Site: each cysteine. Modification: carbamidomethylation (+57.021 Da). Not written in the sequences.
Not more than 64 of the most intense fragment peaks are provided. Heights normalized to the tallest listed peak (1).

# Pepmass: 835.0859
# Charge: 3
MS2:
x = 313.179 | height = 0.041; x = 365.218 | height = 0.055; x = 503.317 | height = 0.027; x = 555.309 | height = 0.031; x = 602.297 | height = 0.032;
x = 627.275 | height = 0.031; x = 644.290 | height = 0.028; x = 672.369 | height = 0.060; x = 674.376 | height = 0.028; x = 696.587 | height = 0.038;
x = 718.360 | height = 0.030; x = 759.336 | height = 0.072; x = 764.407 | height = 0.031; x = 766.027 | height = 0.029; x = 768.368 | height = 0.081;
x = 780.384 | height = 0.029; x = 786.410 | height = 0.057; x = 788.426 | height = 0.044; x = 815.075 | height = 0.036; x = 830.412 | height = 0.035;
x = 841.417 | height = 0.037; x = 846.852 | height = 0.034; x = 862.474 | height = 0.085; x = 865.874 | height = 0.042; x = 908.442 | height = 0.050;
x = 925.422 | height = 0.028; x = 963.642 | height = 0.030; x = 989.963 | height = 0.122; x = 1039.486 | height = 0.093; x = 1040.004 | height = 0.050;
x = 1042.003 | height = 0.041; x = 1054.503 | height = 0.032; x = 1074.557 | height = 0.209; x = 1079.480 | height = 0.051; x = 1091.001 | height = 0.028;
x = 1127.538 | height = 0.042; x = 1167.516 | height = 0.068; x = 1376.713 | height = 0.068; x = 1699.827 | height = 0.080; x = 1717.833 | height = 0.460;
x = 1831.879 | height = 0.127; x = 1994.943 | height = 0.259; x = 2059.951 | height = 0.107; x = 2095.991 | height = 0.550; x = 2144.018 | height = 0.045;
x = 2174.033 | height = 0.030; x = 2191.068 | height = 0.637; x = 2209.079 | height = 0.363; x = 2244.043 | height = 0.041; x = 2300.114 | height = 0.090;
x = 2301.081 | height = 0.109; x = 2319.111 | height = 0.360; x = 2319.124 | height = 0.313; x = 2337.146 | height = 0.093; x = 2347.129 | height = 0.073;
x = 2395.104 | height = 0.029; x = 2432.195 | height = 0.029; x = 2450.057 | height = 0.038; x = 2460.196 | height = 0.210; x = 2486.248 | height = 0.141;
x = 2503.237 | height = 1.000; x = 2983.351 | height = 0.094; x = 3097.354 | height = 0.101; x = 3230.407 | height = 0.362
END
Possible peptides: unidentified

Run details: Organism: Homo sapiens. Digest: trypsin. The mass spectrometer used for acquisition was timsTOF Pro. Charge deconvolution was applied to those fragments whose charge was readable.